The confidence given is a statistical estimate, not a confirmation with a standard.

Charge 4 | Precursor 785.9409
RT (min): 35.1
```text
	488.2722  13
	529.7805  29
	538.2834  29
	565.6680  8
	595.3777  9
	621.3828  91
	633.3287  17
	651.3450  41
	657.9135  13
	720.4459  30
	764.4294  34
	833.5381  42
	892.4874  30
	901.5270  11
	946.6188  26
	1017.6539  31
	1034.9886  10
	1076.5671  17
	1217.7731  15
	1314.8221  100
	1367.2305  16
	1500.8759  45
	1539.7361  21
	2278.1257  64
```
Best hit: HALDTLLQTTFVNSVDAPSLALLVPIVHR
Estimated confidence: 90%
Formula: C143H234N38O41; Backbone bonds with an ion: 11 of 28; Precursor neutral mass: 3139.734 Da; Residues the ladder does not order: H1-L6, T9-V15, D16-A17, S19-L20, P25-R29
Assigned peaks: 621.3828 (y5); 720.4459 (y6); 833.5381 (y7); 946.6188 (y8); 1017.6539 (y9); 1217.7731 (y11); 1314.8221 (y12); 657.9135 (y12(2+)); 1500.8759 (y14); 651.3450 (b6); 764.4294 (b7); 892.4874 (b8); 633.3287 (b6-18); 1076.5671 (b10-18); 595.3777 (int PSLALL)

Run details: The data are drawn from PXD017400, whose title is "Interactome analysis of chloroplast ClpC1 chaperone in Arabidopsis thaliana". Source species: Arabidopsis thaliana. Experimental condition: material: rosette leaf, StrepTactin affinity eluate. Protease: trypsin. The spectra were recorded on Q Exactive.